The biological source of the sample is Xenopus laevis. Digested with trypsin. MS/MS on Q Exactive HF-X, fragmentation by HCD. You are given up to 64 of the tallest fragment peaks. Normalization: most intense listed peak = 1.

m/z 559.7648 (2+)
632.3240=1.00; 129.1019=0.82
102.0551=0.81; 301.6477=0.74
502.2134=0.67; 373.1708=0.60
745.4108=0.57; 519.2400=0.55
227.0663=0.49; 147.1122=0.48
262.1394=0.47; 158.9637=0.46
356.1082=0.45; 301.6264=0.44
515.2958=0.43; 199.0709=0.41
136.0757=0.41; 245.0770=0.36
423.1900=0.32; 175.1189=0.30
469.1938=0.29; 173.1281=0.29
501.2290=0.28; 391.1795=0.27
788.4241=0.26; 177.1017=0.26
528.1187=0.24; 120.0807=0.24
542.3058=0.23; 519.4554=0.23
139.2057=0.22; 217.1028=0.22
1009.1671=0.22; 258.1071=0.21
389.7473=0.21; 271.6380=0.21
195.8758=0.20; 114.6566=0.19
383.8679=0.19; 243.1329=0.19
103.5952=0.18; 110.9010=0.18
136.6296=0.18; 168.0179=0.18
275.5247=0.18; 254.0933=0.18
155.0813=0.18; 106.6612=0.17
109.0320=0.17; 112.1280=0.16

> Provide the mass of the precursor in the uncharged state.
1117.515 Da, where the mass equals 2 times (m/z − 1.00728).

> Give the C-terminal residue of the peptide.
K, lysine.

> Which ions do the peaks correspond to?
a1 at 102.0551 | y1-18 at 129.1019 | y1 at 147.1122 | b2-18 at 227.0663 | int EL at 243.1329 | b2 at 245.0770 | int QE at 258.1071 | y2 at 262.1394 | b3-18 at 356.1082 | y3-18 at 373.1708 | y3 at 391.1795 | b4-18 at 469.1938 | y4-18 at 501.2290 | y4-17 at 502.2134 | y4 at 519.2400 | y5 at 632.3240 | y6 at 745.4108

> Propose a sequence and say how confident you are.
#1 EDELIQEDK, 99%

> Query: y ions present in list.
y1, y2, y3, y4, y5 and y6.

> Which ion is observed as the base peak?
The peak at m/z 632.3240 comes from y5, that is, the last 5 residues (IQEDK), charge 1+.

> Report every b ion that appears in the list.
b2.